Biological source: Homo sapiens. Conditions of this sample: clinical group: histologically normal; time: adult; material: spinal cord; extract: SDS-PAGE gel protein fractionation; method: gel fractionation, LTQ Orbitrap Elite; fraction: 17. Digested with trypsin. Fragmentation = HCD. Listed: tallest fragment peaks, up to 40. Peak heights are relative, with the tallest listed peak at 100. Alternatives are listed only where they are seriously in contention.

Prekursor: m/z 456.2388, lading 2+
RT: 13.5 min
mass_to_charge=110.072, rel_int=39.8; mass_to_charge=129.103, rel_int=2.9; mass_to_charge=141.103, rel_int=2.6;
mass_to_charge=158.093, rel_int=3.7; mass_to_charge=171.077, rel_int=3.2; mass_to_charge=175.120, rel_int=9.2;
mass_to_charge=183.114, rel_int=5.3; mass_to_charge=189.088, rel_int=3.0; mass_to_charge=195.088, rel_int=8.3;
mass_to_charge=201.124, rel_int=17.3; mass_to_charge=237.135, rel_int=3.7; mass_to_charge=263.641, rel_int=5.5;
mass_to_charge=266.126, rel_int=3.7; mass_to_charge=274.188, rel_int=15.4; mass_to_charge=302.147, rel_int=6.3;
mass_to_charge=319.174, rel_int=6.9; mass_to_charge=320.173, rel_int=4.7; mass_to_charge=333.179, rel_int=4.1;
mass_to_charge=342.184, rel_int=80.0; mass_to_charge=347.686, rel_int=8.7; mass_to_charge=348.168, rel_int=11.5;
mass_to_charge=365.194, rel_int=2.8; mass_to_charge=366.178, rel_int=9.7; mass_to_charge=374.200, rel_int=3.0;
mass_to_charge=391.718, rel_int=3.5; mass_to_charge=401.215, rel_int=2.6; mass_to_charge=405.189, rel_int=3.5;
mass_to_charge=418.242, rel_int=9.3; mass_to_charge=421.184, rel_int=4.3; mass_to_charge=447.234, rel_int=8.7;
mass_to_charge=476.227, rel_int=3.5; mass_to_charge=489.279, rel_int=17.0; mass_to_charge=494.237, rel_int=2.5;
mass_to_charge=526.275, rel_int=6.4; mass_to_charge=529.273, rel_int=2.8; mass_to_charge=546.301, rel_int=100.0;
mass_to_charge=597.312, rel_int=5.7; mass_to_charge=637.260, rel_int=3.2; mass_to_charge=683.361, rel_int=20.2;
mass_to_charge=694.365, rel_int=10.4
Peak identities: {"175.120": "y(1)+ +R", "319.174": "y(3)+ +GS", "418.242": "y(4)+ +V", "489.279": "y(5)+ +A", "546.301": "y(6)+ +G", "683.361": "y(7)+ +H", "342.184": "y(7)++", "391.718": "y(8)++ +V", "366.178": "b(3)+ +EVH", "494.237": "b(5)+ +GA", "158.093": "y(1)-NH3+", "302.147": "y(3)-NH3+", "401.215": "y(4)-NH3+", "529.273": "y(6)-NH3+", "333.179": "y(7)-H2O++", "348.168": "b(3)-H2O+", "405.189": "b(4)-H2O+", "476.227": "b(5)-H2O+", "201.124": "a(2)+", "447.234": "precursor-H2O++", "195.088": "internal HG", "237.135": "internal VH", "266.126": "internal HGA", "365.194": "internal VHGA", "110.072": "immonium H"}
Best candidate: EVHGAVGSR
Estimated confidence: 0.99
Modifications: none
Error: +1.1 ppm
Matched intensity: 82%
Cleavages seen: 7 of 8
Source protein: Myelin protein P0 (MPZ, P25189)
Organism: Homo sapiens
Neutral mass: 910.463 Da
Order not shown by the fragments: G7-S8